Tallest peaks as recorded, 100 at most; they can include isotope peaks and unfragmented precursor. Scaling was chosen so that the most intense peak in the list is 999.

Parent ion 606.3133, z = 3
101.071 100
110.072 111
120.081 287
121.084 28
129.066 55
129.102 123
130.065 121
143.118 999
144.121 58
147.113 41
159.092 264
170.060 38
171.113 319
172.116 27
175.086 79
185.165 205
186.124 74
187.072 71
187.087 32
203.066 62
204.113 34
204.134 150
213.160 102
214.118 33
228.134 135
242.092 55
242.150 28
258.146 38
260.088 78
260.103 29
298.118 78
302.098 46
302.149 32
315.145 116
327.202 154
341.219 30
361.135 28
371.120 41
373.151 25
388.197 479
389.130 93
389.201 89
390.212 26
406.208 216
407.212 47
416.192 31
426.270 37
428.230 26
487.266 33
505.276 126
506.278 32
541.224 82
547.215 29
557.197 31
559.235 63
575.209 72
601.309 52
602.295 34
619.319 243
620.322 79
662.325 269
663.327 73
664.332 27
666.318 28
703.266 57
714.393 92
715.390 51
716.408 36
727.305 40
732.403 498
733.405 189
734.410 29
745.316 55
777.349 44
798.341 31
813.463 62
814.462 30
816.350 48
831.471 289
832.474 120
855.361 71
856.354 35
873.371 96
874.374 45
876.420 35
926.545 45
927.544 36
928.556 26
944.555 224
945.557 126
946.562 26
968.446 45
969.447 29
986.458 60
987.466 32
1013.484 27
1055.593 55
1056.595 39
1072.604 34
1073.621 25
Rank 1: GLSDGEWQLVLNVW(+15.99)GK
Posterior probability: 0.75
Alternatives: n/a
Marked peaks: [(147.113, "y1"), (204.134, "y2"), (406.208, "y3"), (505.276, "y4"), (619.319, "y5"), (732.403, "y6"), (831.471, "y7"), (944.555, "y8"), (1072.604, "y9"), (171.113, "b2"), (258.146, "b3"), (559.235, "b6"), (745.316, "b7"), (873.371, "b8"), (986.458, "b9"), (129.102, "y1-H2O"), (186.124, "y2-H2O"), (388.197, "y3-H2O"), (487.266, "y4-H2O"), (602.295, "y5-NH3"), (1055.593, "y9-NH3"), (541.224, "b6-H2O"), (727.305, "b7-H2O"), (855.361, "b8-H2O"), (856.354, "b8-NH3"), (968.446, "b9-H2O"), (143.118, "a2"), (185.165, "internal LV-CO"), (187.072, "internal GE"), (203.066, "internal SD"), (213.160, "internal LV"), (214.118, "internal NV"), (228.134, "internal LN"), (242.150, "internal QL"), (260.088, "internal SDG"), (260.103, "internal W(+15.99)G"), (302.098, "internal DGE"), (302.149, "internal VW(+15.99)"), (315.145, "internal WQ"), (327.202, "internal VLN"), (341.219, "internal QLV"), (373.151, "internal GEW"), (389.130, "internal SDGE"), (416.192, "internal NVW(+15.99)"), (426.270, "internal VLNV"), (428.230, "internal WQL"), (101.071, "imm(Q)"), (159.092, "imm(W)"), (144.121, "a2 isotope"), (172.116, "b2 isotope"), (389.201, "y3-H2O isotope"), (407.212, "y3 isotope"), (506.278, "y4 isotope"), (620.322, "y5 isotope"), (733.405, "y6 isotope"), (734.410, "y6 2nd isotope"), (832.474, "y7 isotope"), (874.374, "b8 isotope"), (945.557, "y8 isotope"), (946.562, "y8 2nd isotope"), (969.447, "b9-H2O isotope"), (987.466, "b9 isotope"), (1056.595, "y9-NH3 isotope")]

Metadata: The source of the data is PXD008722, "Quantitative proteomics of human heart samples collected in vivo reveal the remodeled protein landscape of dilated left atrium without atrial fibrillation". Sample organism: Homo sapiens. Conditions of this sample: material: right atrium biopsy; clinical group: mitral valve regurgitation; fraction: 5. The digestion used trypsin. Spectra from Q Exactive, fragmentation method HCD.